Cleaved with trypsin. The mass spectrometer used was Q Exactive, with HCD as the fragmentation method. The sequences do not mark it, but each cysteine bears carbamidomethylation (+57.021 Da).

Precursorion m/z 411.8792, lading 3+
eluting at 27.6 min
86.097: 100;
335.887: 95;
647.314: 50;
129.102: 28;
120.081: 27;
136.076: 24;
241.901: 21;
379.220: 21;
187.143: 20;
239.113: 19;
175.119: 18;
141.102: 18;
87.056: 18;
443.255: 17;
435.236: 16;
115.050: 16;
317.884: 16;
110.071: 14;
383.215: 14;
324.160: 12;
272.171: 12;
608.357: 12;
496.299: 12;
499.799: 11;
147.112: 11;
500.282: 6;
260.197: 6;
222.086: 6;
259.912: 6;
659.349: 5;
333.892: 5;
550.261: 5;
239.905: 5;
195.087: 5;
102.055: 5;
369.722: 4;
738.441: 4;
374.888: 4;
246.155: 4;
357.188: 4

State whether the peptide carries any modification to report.
Yes. Modification entry: a diglycine remnant of ubiquitin on K5.

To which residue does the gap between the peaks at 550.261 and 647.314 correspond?
The observed gap, 97.053, agrees with the residue mass of proline (P), 97.053.

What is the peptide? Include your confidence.
LGSSK(gg)PDYPR (high)

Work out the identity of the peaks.
86.10 [L/I immonium] | 136.08 [Y immonium] | 175.12 [y1] | 272.17 [y2] | 324.16 [y5²⁺] | 435.24 [y3] | 550.26 [y4] | 647.31 [y5]

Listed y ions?
y1, y2, y3, y4 and y5.